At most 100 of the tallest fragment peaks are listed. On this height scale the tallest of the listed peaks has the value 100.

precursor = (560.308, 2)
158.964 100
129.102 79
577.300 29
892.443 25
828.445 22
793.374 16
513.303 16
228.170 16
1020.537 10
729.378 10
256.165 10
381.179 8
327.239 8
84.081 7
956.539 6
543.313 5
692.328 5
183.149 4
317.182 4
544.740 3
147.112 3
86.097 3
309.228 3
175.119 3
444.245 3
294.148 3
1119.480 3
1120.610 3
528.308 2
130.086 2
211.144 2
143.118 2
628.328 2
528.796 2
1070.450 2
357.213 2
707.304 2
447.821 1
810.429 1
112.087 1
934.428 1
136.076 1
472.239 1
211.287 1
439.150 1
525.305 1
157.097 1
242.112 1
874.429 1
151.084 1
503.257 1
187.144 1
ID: VKVTDPVSM[Oxidation]K [very strong, 99%]
Mods: oxidation on M9
Formula: C48H86N12O16S
Calculated mass: 1118.6005 Da
Protein: Subtilase family protein (Modular protein) (NCAV_1557, A0A2K5ASV5)
Location: 716-725
Order taken from the database: P6-V7
Assignments: {"y1-H2O": 129.102, "y5": 577.300, "y8": 892.443, "y8-CH4SO": 828.445, "y7": 793.374, "y5-CH4SO": 513.303, "b2": 228.170, "y9": 1020.537, "y7-CH4SO": 729.378, "y3": 381.179, "b3": 327.239, "Imm-K-NH3": 84.081, "y9-CH4SO": 956.539, "b5": 543.313, "y6": 692.328, "y3-CH4SO": 317.182, "y1": 147.112, "b3-H2O": 309.228, "internal-KVTD": 444.245, "y2": 294.148, "prec-CH4SO++": 528.308, "y1-NH3": 130.086, "b2-NH3": 211.144, "y6-CH4SO": 628.328, "b5-H2O": 525.305, "y8-H2O": 874.429}

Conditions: Sampled organism(s): Candidatus Nitrosocaldus cavascurensis. Conditions of this sample: material: cell membrane fraction; medium: freshwater medium with 1 mM ammonium chloride and 1 mM pyruvate; setting: bioreactor batch culture at 68 °C, pH 7.0; extract: n-dodecyl-beta-D-maltoside solubilized membrane proteins, blue-native PAGE gel bands. Proteolysis was carried out with trypsin. These spectra were measured on Q Exactive HF. Peaks come from MaxQuant's processed lists, in which most multiply charged fragments are given as 1+.